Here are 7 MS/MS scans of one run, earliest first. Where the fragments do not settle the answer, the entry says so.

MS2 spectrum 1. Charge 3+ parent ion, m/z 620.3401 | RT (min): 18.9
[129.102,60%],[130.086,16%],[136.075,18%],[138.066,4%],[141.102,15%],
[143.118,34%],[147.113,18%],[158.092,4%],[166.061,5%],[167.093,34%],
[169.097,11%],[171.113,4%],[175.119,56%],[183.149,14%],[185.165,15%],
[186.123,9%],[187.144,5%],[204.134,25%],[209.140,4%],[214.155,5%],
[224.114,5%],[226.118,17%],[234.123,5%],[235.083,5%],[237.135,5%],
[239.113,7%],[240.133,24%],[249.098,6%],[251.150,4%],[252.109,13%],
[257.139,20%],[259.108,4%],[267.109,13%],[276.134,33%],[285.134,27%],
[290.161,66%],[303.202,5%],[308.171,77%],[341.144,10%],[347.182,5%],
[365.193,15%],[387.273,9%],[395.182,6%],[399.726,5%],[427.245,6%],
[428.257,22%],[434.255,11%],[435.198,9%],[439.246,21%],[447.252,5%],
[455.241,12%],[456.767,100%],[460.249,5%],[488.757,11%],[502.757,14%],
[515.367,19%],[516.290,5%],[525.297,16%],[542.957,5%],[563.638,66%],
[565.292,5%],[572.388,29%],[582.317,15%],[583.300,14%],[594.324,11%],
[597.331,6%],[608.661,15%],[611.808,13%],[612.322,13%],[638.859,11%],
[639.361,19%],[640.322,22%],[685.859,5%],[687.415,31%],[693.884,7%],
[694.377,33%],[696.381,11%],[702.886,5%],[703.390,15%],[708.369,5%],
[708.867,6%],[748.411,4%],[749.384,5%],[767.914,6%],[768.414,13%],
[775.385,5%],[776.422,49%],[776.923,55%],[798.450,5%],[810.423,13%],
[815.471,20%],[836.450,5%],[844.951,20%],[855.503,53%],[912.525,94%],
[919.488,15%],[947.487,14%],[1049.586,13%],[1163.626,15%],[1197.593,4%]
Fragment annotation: 175.119 is y1 +R, 387.273 is y3 +LV, 572.388 is y4 +K[+57.0215], 687.415 is y5 +D, 815.471 is y6 +Q, 912.525 is y7 +P, 456.767 is y7^2+, 1049.586 is y8 +H, 525.297 is y8^2+, 1163.626 is y9 +N, 582.317 is y9^2+, 638.859 is y10^2+ +I, 702.886 is y11^2+ +Q, 776.422 is y12^2+ +F, 844.951 is y13^2+ +H, 563.638 is y13^3+, 171.113 is b2 +GL, 308.171 is b3 +H, 455.241 is b4 +F, 583.300 is b5 +Q, 696.381 is b6 +I, 810.423 is b7 +N, 947.487 is b8 +H, 158.092 is y1-17, 798.450 is y6-17, 399.726 is y6-17^2+, 516.290 is y8-18^2+, 693.884 is y11-18^2+, 694.377 is y11-17^2+, 767.914 is y12-17^2+, 290.161 is b3-18, 565.292 is b5-18, 143.118 is a2, 427.245 is a4, 919.488 is a8, 224.114 is int NH-28, 226.118 is int PQ, 251.150 is int LH, 252.109 is int NH, 257.139 is int HF-28, 276.134 is int FQ, 285.134 is int HF, 341.144 is int PQD, 365.193 is int INH, 776.923 is y12^2+ 13C
Best candidate: GLHFQINHPQDK[+57.0215]LVR, 65% / GLHFQINHPQD[+57.0215]KLVR, 5%

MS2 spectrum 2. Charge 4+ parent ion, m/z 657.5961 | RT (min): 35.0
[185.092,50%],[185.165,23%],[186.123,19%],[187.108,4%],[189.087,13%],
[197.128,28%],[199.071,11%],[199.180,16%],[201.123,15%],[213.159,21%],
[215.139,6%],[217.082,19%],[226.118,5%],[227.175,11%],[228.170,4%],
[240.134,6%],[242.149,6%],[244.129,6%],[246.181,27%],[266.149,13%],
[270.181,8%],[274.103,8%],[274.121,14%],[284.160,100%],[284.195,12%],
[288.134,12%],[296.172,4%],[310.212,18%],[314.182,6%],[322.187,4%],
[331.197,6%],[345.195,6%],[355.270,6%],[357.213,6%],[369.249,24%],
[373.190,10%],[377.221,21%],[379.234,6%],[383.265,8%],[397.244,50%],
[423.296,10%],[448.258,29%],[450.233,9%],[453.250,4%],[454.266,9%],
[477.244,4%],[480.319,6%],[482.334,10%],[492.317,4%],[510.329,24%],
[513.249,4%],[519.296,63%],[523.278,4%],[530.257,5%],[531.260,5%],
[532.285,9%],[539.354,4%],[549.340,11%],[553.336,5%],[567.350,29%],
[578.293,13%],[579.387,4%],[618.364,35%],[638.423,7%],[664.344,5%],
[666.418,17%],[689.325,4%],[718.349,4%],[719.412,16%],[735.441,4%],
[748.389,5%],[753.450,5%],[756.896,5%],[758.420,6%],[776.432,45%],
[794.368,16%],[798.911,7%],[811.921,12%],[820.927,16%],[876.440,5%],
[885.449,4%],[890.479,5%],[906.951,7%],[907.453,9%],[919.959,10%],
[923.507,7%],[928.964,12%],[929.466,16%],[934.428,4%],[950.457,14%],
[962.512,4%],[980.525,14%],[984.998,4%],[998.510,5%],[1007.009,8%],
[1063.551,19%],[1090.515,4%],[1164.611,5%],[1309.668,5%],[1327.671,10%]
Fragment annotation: none made
Best candidate: unidentified

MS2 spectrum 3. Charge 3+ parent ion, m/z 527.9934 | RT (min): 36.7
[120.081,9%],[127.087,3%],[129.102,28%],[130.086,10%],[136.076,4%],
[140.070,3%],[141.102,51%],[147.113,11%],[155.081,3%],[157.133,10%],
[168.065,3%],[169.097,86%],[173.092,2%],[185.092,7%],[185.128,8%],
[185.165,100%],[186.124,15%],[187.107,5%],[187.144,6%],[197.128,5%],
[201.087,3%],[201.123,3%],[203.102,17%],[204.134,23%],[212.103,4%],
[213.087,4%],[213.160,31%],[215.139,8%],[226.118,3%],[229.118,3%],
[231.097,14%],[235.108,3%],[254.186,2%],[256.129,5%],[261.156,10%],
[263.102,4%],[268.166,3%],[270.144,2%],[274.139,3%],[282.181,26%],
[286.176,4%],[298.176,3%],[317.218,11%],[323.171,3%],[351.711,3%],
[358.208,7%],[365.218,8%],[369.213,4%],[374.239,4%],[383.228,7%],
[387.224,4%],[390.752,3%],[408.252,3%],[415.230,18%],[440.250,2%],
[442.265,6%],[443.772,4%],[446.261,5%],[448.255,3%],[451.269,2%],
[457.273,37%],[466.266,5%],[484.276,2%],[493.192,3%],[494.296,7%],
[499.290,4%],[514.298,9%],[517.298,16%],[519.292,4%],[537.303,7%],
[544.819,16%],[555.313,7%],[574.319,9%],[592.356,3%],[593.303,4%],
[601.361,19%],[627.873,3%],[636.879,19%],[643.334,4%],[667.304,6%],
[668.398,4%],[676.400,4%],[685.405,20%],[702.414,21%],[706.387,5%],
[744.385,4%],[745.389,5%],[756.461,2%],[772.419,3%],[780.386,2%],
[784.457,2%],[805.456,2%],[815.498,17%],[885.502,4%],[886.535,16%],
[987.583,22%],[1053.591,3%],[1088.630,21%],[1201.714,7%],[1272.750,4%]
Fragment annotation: 147.113 is y1 +K, 204.134 is y2 +G, 317.218 is y3 +L, 446.261 is y4 +E, 517.298 is y5 +A, 702.414 is y6 +K[+57.0215], 351.711 is y6^2+, 815.498 is y7 +L, 408.252 is y7^2+, 886.535 is y8 +A, 443.772 is y8^2+, 987.583 is y9 +T, 494.296 is y9^2+, 1088.630 is y10 +T, 544.819 is y10^2+, 1201.714 is y11 +L, 601.361 is y11^2+, 1272.750 is y12 +A, 636.879 is y12^2+, 685.405 is y13^2+ +P, 457.273 is y13^3+, 213.160 is b2 +IV, 129.102 is y1-18, 130.086 is y1-17, 186.124 is y2-18, 187.107 is y2-17, 499.290 is y5-18, 592.356 is y11-18^2+, 627.873 is y12-18^2+, 676.400 is y13-18^2+, 185.165 is a2, 141.102 is int PA-28, 155.081 is int TA-18, 157.133 is int AL-28, 169.097 is int PA, 173.092 is int TA, 185.092 is int TT-18, 185.128 is int AL, 187.144 is int LT-28, 197.128 is int VP, 201.087 is int AE, 203.102 is int TT, 215.139 is int LT, 256.129 is int TTA-18, 268.166 is int VPA, 274.139 is int TTA, 282.181 is int PAL, 286.176 is int ALT, 383.228 is int PALT, 387.224 is int ALTT, 484.276 is int PALTT, 555.313 is int PALTTA
Best candidate: IVPALTTALK[+57.0215]AELGK, 75%

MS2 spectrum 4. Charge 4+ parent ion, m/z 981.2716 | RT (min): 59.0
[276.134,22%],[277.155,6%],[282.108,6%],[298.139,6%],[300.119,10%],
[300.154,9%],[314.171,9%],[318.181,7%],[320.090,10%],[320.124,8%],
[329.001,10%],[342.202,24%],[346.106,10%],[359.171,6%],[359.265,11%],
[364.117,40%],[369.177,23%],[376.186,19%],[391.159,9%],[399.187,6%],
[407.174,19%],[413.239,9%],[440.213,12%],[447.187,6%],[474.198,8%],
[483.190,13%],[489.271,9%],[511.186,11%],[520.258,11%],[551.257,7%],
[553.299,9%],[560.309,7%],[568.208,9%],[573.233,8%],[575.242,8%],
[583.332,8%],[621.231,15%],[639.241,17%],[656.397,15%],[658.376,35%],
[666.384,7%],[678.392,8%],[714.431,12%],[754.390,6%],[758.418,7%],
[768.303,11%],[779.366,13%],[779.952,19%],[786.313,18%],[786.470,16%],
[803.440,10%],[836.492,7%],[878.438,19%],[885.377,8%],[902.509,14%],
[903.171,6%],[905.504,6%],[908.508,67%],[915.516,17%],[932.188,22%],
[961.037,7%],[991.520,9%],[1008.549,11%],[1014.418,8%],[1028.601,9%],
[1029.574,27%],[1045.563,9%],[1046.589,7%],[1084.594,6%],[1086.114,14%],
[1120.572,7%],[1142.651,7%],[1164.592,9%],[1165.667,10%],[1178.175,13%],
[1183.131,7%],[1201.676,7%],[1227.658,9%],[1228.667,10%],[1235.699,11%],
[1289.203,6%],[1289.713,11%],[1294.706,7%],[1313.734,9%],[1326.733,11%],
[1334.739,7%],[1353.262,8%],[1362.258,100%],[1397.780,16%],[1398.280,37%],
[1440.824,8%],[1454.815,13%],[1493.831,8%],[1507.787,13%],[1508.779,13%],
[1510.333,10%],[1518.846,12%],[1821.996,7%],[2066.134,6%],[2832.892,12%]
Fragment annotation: 359.265 is y3 +VLK, 658.376 is y6 +PSD, 786.470 is y7 +K, 915.516 is y8 +E, 1028.601 is y9 +I, 1165.667 is y10 +H, 583.332 is y10^2+, 1294.706 is y11 +E, 1493.831 is y13 +AK, 1821.996 is y16 +SQI, 961.037 is y17^2+ +V, 1029.574 is y18^2+ +H, 1086.114 is y19^2+ +L, 1142.651 is y20^2+ +L, 1178.175 is y21^2+ +A, 1235.699 is y22^2+ +D, 1313.734 is y24^2+ +GV, 1362.258 is y25^2+ +P, 908.508 is y25^3+, 1397.780 is y26^2+ +A, 932.188 is y26^3+, 1518.846 is y28^2+ +EL, 364.117 is b3 +M[+15.9949]TD, 511.186 is b4 +F, 568.208 is b5 +G, 639.241 is b6 +A, 786.313 is b7 +F, 885.377 is b8 +V, 1014.418 is b9 +E, 902.509 is y16-18^2+, 1353.262 is y25-18^2+, 1510.333 is y28-17^2+, 300.119 is b3-64, 346.106 is b3-18, 447.187 is b4-64, 575.242 is b6-64, 621.231 is b6-18, 768.303 is b7-18, 483.190 is a4, 276.134 is int FGA, 300.154 is int DAL, 314.171 is int ELA, 318.181 is int AFV, 320.124 is int DFG, 342.202 is int VEL, 369.177 is int PGVD, 376.186 is int FVE, 391.159 is int DFGA, 399.187 is int PSDV, 413.239 is int VELA, 440.213 is int PGVDA, 489.271 is int FVEL, 553.299 is int PGVDAL, 1398.280 is y26^2+ 13C
Best candidate: M[+15.9949]TDFGAFVELAPGVDALLHVSQIAKEHIEKPSDVLK selected as M+1, 99%
Modifications: oxidation on M1; Bonds covered: 25 of 35; Protein's organism: Roseburia intestinalis

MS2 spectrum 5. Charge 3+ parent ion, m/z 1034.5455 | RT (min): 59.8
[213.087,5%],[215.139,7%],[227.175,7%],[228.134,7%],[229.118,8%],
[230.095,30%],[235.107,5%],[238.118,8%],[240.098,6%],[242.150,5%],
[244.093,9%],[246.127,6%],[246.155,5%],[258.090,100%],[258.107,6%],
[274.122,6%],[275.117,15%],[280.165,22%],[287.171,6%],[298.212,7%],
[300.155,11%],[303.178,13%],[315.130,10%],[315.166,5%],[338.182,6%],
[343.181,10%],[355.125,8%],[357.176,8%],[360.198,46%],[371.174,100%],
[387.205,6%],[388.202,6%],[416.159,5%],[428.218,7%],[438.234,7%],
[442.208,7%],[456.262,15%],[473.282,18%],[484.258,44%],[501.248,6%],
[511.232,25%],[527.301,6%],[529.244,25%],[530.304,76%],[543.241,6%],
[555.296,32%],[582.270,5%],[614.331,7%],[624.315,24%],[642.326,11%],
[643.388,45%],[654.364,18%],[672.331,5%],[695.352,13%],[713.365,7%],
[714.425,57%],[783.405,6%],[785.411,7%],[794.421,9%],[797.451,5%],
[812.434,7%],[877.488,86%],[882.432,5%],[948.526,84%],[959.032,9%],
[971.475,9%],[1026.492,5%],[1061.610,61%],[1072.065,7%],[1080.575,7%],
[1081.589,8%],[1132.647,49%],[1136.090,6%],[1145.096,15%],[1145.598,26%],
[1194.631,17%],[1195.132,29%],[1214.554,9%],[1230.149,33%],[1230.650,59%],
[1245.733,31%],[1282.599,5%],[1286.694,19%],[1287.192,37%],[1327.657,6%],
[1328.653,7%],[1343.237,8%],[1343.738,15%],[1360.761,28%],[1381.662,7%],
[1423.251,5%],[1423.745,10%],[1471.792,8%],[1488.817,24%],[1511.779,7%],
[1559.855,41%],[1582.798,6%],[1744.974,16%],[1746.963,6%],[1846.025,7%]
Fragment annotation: 246.155 is y2 +AR, 303.178 is y3 +G, 360.198 is y4 +G, 473.282 is y5 +I, 530.304 is y6 +G, 643.388 is y7 +L, 714.425 is y8 +A, 877.488 is y9 +Y, 948.526 is y10 +A, 1061.610 is y11 +L, 1132.647 is y12 +A, 1245.733 is y13 +L, 1360.761 is y14 +D, 1488.817 is y15 +Q, 1559.855 is y16 +A, 1744.974 is y18 +GK, 1846.025 is y19 +T, 959.032 is y20^2+ +A, 1080.575 is y22^2+ +QD, 1145.096 is y23^2+ +E, 1194.631 is y24^2+ +V, 1230.149 is y25^2+ +A, 1286.694 is y26^2+ +I, 1343.237 is y27^2+ +L, 1423.251 is y28^2+ +C[+57.0215], 416.159 is b4, 529.244 is b5 +L, 642.326 is b6 +I, 713.365 is b7 +A, 812.434 is b8 +V, 1343.738 is y14-17, 1072.065 is y22-17^2+, 1136.090 is y23-18^2+, 238.118 is b3-18, 511.232 is b5-18, 624.315 is b6-18, 695.352 is b7-18, 794.421 is b8-18, 228.134 is a3, 501.248 is a5, 614.331 is a6, 227.175 is int LI, 229.118 is int VE, 230.095 is int PC[+57.0215]-28, 235.107 is int AY, 240.098 is int EQ-18, 242.150 is int ALG, 244.093 is int QD, 246.127 is int C[+57.0215]L-28, 258.090 is int PC[+57.0215], 258.107 is int EQ, 274.122 is int C[+57.0215]L, 287.171 is int TGK, 298.212 is int LIA, 300.155 is int AVE, 315.130 is int QDA, 357.176 is int VEQ, 371.174 is int PC[+57.0215]L, 387.205 is int C[+57.0215]LI, 428.218 is int AVEQ, 484.258 is int PC[+57.0215]LI, 555.296 is int PC[+57.0215]LIA, 654.364 is int PC[+57.0215]LIAV, 1145.598 is y23^2+ 13C, 1195.132 is y24^2+ 13C, 1230.650 is y25^2+ 13C, 1287.192 is y26^2+ 13C, 1423.745 is y28^2+ 13C
Best candidate: GTPC[+57.0215]LIAVEQDATGKAQDLALAYALGIGGAR selected as M+1, 99%
Modifications: carbamidomethylation on C4; Bonds covered: 25 of 30; Protein's organism: Roseburia intestinalis

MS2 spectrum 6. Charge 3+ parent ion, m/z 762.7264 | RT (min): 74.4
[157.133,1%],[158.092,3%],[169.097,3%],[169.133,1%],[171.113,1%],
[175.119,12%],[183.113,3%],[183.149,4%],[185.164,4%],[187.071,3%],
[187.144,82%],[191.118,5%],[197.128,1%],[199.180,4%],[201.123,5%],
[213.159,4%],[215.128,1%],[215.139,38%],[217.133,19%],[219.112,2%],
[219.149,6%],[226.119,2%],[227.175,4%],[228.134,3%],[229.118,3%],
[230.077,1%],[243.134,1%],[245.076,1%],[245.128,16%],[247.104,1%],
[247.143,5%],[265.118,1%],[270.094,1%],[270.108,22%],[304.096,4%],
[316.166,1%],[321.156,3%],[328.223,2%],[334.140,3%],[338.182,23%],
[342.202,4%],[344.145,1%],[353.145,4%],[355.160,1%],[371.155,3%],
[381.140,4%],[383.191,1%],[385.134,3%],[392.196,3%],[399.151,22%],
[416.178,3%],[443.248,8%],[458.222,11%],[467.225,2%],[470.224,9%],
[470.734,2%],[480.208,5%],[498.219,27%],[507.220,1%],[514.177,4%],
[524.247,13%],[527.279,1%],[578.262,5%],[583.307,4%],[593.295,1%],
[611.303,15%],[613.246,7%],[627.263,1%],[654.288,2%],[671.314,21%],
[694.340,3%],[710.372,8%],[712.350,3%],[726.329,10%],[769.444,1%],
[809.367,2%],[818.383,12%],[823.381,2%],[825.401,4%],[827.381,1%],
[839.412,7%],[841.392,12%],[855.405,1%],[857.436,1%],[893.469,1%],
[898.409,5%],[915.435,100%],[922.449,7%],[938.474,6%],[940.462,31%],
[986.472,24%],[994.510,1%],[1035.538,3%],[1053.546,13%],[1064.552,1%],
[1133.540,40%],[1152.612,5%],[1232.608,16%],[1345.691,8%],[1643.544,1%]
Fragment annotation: 175.119 is y1 +R, 338.182 is y2 +Y, 467.225 is y3 +E, 524.247 is y4 +G, 671.314 is y5 +F, 818.383 is y6 +F, 915.435 is y7 +P, 458.222 is y7^2+, 986.472 is y8 +A, 1133.540 is y9 +F, 1232.608 is y10 +V, 1345.691 is y11 +I, 215.139 is b2 +TI, 328.223 is b3 +L, 443.248 is b4 +D, 712.350 is b7 +PGD, 841.392 is b8 +E, 940.462 is b9 +V, 1053.546 is b10 +I, 1152.612 is b11 +V, 158.092 is y1-17, 321.156 is y2-17, 507.220 is y4-17, 654.288 is y5-17, 898.409 is y7-17, 197.128 is b2-18, 694.340 is b7-18, 823.381 is b8-18, 922.449 is b9-18, 1035.538 is b10-18, 187.144 is a2, 169.097 is int AP, 185.164 is int VI-28, 187.071 is int GE, 191.118 is int FA-28, 199.180 is int IL-28, 201.123 is int LD-28, 213.159 is int VI, 217.133 is int PF-28, 219.112 is int FA, 219.149 is int VF-28, 227.175 is int IL, 229.118 is int LD, 245.076 is int DE, 245.128 is int PF, 247.143 is int VF, 270.108 is int DPG, 316.166 is int FAP, 334.140 is int FGE, 342.202 is int ILD, 344.145 is int DEV, 383.191 is int LDPG, 385.134 is int DPGD, 392.196 is int PFF, 399.151 is int PGDE, 498.219 is int PGDEV, 578.262 is int PFFGE, 611.303 is int PGDEVI
Best candidate: TILDPGDEVIVFAPFFGEYR selected as M+1, 99%
Modifications: none; Bonds covered: 16 of 19; Protein's organism: Roseburia intestinalis

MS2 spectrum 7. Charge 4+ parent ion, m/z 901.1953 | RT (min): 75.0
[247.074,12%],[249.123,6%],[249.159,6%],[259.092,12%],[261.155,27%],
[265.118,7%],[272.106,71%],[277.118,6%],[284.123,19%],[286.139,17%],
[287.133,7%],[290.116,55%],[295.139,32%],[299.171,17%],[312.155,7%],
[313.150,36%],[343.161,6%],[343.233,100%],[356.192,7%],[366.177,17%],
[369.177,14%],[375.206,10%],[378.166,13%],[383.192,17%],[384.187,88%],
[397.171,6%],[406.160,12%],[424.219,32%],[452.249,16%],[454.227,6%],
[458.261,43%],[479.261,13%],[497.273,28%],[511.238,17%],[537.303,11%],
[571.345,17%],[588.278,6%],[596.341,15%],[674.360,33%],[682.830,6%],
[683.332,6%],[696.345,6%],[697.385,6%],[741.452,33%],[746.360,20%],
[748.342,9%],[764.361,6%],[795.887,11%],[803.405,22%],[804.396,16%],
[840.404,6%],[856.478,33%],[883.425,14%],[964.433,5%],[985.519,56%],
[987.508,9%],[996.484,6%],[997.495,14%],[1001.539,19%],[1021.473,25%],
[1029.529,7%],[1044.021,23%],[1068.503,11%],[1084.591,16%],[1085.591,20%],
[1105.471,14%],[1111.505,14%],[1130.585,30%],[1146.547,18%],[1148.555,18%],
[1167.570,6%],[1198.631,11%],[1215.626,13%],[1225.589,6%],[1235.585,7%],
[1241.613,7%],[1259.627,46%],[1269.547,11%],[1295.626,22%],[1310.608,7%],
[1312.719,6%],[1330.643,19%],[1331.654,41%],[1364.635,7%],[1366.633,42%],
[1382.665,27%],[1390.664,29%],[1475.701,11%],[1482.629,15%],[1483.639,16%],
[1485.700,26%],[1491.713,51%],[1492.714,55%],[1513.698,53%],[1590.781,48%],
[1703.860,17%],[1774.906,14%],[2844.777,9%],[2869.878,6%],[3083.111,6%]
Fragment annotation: 261.155 is y2 +NK, 424.219 is y3 +Y, 537.303 is y4 +L, 674.360 is y5 +H, 803.405 is y6 +E, 1001.539 is y8 +VV, 1130.585 is y9 +E, 1259.627 is y10 +E, 1390.664 is y11 +M, 1491.713 is y12 +T, 746.360 is y12^2+, 1590.781 is y13 +V, 795.887 is y13^2+, 1703.860 is y14 +I, 1774.906 is y15 +A, 1044.021 is y18^2+ +PTN, 290.116 is b3 +MSA, 1146.547 is b10, 1366.633 is b12 +YG, 1513.698 is b13 +F, 1235.585 is b22^2+, 1241.613 is y10-18, 272.106 is b3-18, 748.342 is b13-18^2+, 996.484 is b18-18^2+, 1485.700 is a13, 287.133 is int TNA, 295.139 is int PTN-18, 299.171 is int NAI, 313.150 is int PTN, 366.177 is int VEH, 384.187 is int PTNA, 479.261 is int VEHL, 497.273 is int PTNAI, 596.341 is int PTNAIV, 1492.714 is y12 13C
Best candidate: MSALDEIRETYGFPTNAIVTMEEVVEHLYNK selected as M+2, 99%
Modifications: none; Bonds covered: 17 of 30

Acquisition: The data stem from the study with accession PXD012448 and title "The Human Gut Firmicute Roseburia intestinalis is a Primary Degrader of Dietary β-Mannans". Source organism: Roseburia intestinalis L1-82. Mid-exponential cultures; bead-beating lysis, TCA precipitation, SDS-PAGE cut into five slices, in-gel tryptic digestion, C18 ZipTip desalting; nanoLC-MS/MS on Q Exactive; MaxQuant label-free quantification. Proteolysis: trypsin. Spectra were acquired by HCD fragmentation; the instrument was Q Exactive.